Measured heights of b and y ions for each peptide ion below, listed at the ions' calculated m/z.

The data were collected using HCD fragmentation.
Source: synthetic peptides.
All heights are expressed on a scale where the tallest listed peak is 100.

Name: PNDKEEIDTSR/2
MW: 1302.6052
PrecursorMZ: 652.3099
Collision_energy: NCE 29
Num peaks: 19
175.119 10 y1+
212.103 50 b2+
262.151 5 y2+
327.130 58 b3+
363.199 64 y3+
455.225 24 b4+
478.226 28 y4+
489.249 17 y8++
546.762 21 y9++
584.267 21 b5+
591.310 27 y5+
603.784 72 y10++
713.310 14 b6+
720.352 61 y6+
849.395 100 y7+
941.421 22 b8+
977.490 43 y8+
1092.517 48 y9+
1206.560 18 y10+

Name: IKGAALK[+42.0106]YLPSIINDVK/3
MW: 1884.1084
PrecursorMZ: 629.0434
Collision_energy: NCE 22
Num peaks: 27
147.113 1 y1+
242.186 1 b2+
246.181 4 y2+
362.739 6 b7++
441.282 2 b5+
443.256 53 y8++
444.271 25 b8++
475.251 2 y4+
499.798 7 y9++
500.813 36 b9++
549.340 1 b10++
554.366 3 b6+
588.335 6 y5+
592.856 2 b11++
649.398 1 b12++
666.382 2 y11++
701.419 4 y6+
724.472 6 b7+
788.451 5 y7+
820.475 2 b15++
822.472 1 y15++
885.504 100 y8+
886.519 22 y16++
887.535 29 b8+
998.588 4 y9+
1000.619 23 b9+
1161.651 4 y10+

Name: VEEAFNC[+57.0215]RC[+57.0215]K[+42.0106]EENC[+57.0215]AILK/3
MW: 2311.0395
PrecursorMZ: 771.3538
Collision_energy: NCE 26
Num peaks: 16
147.113 2 y1+
229.118 29 b2+
260.197 6 y2+
358.161 9 b3+
429.198 2 b4+
718.392 2 y6+
731.861 4 y11++
811.876 11 y12++
847.434 2 y7+
868.897 31 y13++
942.432 38 y14++
976.477 4 y8+
977.950 41 y15++
1006.441 2 b8+
1042.472 100 y16++
1106.993 21 y17++

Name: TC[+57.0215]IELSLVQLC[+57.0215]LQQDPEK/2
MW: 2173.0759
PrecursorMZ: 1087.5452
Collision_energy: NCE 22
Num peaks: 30
147.113 4 y1+
262.086 18 b2+
373.208 53 y3+
375.170 14 b3+
488.235 39 y4+
504.212 33 b4+
616.294 27 y5+
617.296 39 b5+
704.328 22 b6+
744.352 29 y6+
817.412 25 b7+
857.436 24 y7+
900.464 6 y15++
916.481 57 b8+
957.006 4 y16++
1017.467 76 y8+
1044.539 25 b9+
1130.551 53 y9+
1157.623 37 b10+
1258.610 100 y10+
1317.654 8 b11+
1357.678 61 y11+
1430.738 8 b12+
1470.762 22 y12+
1557.794 37 y13+
1558.797 39 b13+
1670.878 12 y14+
1686.855 10 b14+
1799.921 6 y15+
1801.882 14 b15+

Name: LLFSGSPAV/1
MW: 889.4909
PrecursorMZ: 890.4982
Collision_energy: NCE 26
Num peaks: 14
189.123 2 y2+
227.175 9 b2+
286.176 100 y3+
373.208 23 y4+
374.244 7 b3+
430.230 5 y5+
461.276 7 b4+
517.262 17 y6+
518.297 6 b5+
605.329 62 b6+
664.330 27 y7+
702.382 5 b7+
773.419 18 b8+
777.414 2 y8+

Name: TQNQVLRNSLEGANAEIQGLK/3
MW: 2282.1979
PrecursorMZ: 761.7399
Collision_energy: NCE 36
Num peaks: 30
147.113 35 y1+
230.114 100 b2+
260.197 16 y2+
317.218 63 y3+
344.156 16 b3+
420.738 5 b7++
445.277 41 y4+
472.215 14 b4+
477.759 5 b8++
521.275 8 b9++
558.361 53 y5+
571.283 7 b5+
687.404 31 y6+
758.441 28 y7+
800.426 8 y15++
840.469 11 b7+
856.968 19 y16++
872.484 37 y8+
906.502 16 y17++
943.521 15 y9+
954.512 9 b8+
970.532 7 y18++
1000.542 43 y10+
1027.553 26 y19++
1041.544 18 b9+
1129.585 30 y11+
1154.628 15 b10+
1242.669 5 y12+
1283.670 9 b11+
1340.692 5 b12+

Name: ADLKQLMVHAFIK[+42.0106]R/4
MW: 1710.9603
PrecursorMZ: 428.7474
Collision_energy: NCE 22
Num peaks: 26
175.119 1 y1+
187.071 11 b2+
278.658 1 b5++
345.224 5 y2+
348.532 1 y8+++
386.227 2 y9+++
407.240 11 y6++
428.250 7 b4+
428.913 3 y10+++
456.774 18 y7++
458.309 4 y3+
471.611 16 y11+++
509.306 75 y12+++
518.784 3 b9++
522.295 27 y8++
547.648 100 y13+++
554.303 2 b10++
556.309 7 b5+
578.837 16 y9++
605.377 7 y4+
627.837 2 b11++
642.866 18 y10++
669.393 6 b6+
676.414 10 y5+
706.913 4 y11++
813.473 3 y6+

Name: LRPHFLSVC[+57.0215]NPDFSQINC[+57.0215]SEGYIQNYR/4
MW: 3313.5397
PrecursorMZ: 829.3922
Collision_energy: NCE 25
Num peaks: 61
175.119 13 y1+
270.192 10 b2+
290.646 5 y4++
326.190 5 b5++
338.182 17 y2+
347.188 10 y5++
382.732 8 b6++
426.248 5 b7++
428.719 8 y6++
452.225 37 y3+
457.230 3 y7++
475.782 8 b8++
479.575 6 b12+++
504.304 5 b4+
521.751 5 y8++
528.598 8 b13+++
555.797 22 b9++
557.608 10 b14+++
580.284 81 y4+
612.819 56 b10++
637.989 7 b16+++
645.283 10 y10++
651.373 7 b5+
661.345 3 b11++
676.004 4 b17+++
693.368 70 y5+
702.304 9 y11++
718.859 43 b12++
729.347 23 b18+++
758.358 5 b19+++
764.457 5 b6+
792.393 38 b13++
801.372 7 b20+++
820.379 10 b21+++
835.909 20 b14++
851.489 3 b7+
856.431 25 y6+
866.391 3 y14++
874.734 3 b22+++
899.938 100 b15++
913.453 100 y7+
950.557 9 b8+
956.480 53 b16++
993.129 5 b25+++
1013.502 29 b17++
1042.495 42 y8+
1045.965 7 y17++
1047.483 3 b26+++
1093.517 13 b18++
1110.588 4 b9+
1129.527 52 y9+
1137.033 17 b19++
1201.554 9 b20++
1224.631 12 b10+
1230.065 23 b21++
1289.558 16 y10+
1311.597 28 b22++
1368.139 7 b23++
1403.601 26 y11+
1436.710 3 b12+
1516.685 5 y12+

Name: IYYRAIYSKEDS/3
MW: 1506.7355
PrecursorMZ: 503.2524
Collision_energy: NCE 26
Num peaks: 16
106.050 1 y1+
221.077 1 y2+
277.155 10 b2+
334.182 2 b5++
350.119 1 y3+
364.659 3 y6++
390.724 1 b6++
478.214 2 y4+
534.770 2 y9++
565.246 7 y5+
616.301 100 y10++
667.356 7 b5+
697.833 90 y11++
701.854 1 b11++
728.310 9 y6+
780.440 3 b6+

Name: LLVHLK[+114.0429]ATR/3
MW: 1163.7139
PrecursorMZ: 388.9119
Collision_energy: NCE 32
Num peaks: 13
175.119 9 y1+
227.175 5 b2+
276.167 5 y2+
347.204 12 y3+
351.716 2 y5++
420.246 100 y6++
463.303 2 b4+
469.780 24 y7++
526.322 9 y8++
589.342 40 y4+
702.426 79 y5+
839.485 23 y6+
938.553 1 y7+

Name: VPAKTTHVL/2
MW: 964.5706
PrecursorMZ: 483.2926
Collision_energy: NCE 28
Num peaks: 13
197.128 6 b2+
231.170 8 y2+
268.166 2 b3+
368.211 45 b7++
385.232 2 y7++
417.745 21 b8++
433.758 100 y8++
469.277 1 y4+
570.325 5 y5+
698.420 7 y6+
735.415 15 b7+
769.457 16 y7+
866.509 12 y8+

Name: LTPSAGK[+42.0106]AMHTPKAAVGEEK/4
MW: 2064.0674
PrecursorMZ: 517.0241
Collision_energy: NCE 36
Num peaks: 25
147.113 100 y1+
203.103 8 y3++
215.139 77 b2+
276.155 59 y2+
462.219 87 y4+
464.759 27 y9++
532.612 21 y15+++
554.299 31 b17+++
556.291 12 y16+++
561.288 46 y5+
583.812 12 y11++
585.302 12 y17+++
617.652 32 y18+++
632.325 32 y6+
640.328 8 b19+++
649.332 10 y12++
684.851 34 y13++
703.362 42 y7+
769.903 22 y14++
798.414 67 y15++
833.933 32 y16++
877.449 62 y17++
928.510 64 y9+
1029.557 23 y10+
1166.616 9 y11+

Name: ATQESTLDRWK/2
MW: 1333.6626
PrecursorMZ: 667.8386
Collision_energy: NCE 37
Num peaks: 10
147.113 25 y1+
173.092 20 b2+
333.192 8 y2+
489.293 39 y3+
604.320 30 y4+
717.404 32 y5+
818.452 35 y6+
905.484 100 y7+
1034.526 73 y8+
1162.585 24 y9+